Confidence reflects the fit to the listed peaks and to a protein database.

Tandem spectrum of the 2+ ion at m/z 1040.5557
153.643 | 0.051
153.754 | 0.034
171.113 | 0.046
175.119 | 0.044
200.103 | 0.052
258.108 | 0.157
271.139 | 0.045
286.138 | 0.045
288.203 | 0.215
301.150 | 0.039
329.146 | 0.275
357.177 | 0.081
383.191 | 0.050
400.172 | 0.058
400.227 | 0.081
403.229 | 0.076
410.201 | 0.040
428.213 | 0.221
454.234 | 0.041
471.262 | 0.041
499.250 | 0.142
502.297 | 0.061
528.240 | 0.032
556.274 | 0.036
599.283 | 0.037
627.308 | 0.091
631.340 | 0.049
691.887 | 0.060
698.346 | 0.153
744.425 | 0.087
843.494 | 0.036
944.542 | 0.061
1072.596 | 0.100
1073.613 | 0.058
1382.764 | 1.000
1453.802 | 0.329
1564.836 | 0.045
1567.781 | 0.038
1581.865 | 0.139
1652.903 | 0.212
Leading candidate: AADAVAQAPNVQTVLEVDLR
Probability: 0.99
Not ruled out: none close
Molecular formula: C89H150N26O31 | Theoretical neutral mass: 2079.0960 Da | Error: +0.4 ppm | Bond coverage: 15 of 19 | Protein: AMP-dependent synthetase and ligase (Pden_2005, A1B3K3) | Location: 149-168 | Residues the ladder does not order: A1-D3, P9-V11
Peak assignments: 171.113 -> internal-AV; 175.119 -> y1; 200.103 -> internal-AQ; 258.108 -> b3; 271.139 -> internal-AQA; 286.138 -> internal-DAV; 288.203 -> y2; 301.150 -> a4; 329.146 -> b4; 357.177 -> internal-ADAV; 403.229 -> y3; 410.201 -> b5-H2O; 428.213 -> b5; 499.250 -> b6; 502.297 -> y4; 627.308 -> b7; 631.340 -> y5; 691.887 -> y12++; 698.346 -> b8; 744.425 -> y6; 843.494 -> y7; 944.542 -> y8; 1072.596 -> y9; 1382.764 -> y12; 1453.802 -> y13; 1564.836 -> y14-NH3; 1581.865 -> y14; 1652.903 -> y15

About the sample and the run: Taxon: Paracoccus denitrificans SD1. Recorded for this sample: material: cells. The protease used was trypsin. Setup: Orbitrap Exploris 480, HCD.